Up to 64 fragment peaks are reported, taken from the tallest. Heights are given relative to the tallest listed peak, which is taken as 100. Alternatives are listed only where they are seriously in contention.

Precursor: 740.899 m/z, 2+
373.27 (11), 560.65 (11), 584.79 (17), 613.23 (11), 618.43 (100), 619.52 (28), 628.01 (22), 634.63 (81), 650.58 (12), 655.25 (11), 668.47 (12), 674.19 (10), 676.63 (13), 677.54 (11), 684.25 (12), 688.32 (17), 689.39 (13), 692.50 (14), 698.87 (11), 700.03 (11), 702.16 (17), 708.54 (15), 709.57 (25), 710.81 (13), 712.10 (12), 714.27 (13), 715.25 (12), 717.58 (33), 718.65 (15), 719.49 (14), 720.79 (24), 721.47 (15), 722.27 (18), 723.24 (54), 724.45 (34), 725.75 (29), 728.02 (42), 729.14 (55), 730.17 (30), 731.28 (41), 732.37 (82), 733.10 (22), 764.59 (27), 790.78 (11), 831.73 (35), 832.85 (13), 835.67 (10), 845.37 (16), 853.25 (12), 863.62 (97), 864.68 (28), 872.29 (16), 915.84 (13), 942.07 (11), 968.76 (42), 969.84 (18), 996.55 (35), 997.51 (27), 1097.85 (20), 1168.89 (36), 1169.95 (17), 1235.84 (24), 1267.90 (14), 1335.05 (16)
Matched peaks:
ion	m/z
y5	618.43
b8	863.62
prec-H2O++	732.37
y11++	634.63
y8	968.76
y10	1168.89
y7	831.73
y6	717.58
y5 iso1	619.52
b8 iso1	864.68
b7	764.59
b11	1235.84
y9	1097.85
y8 iso1	969.84
y10 iso1	1169.95
y6 iso1	718.65
y11	1267.90
y7 iso1	832.85
b6	650.58
y12++	684.25
a8	835.67
Likeliest peptide: NVVAEHNVPFQVK
Estimated confidence: high, 99%
Modified residues: none; Chemical formula: C67H105N19O19; Matched intensity: 47%; Bond coverage: 9 of 12; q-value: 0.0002; Observed mass: 1479.783 Da; Residues whose order the peaks leave open: P9-Q11, V12-K13

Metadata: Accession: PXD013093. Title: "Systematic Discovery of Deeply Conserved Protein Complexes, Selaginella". The origin of the sample is Selaginella moellendorffii. Sample details: run type: fraction series; material: green tissue; extract: native protein extract, size exclusion chromatography; fraction: SEC fraction 04. Proteins were digested with trypsin. Instrument for these spectra: Orbitrap Fusion Lumos. Fragment tolerance: 0.5 m/z.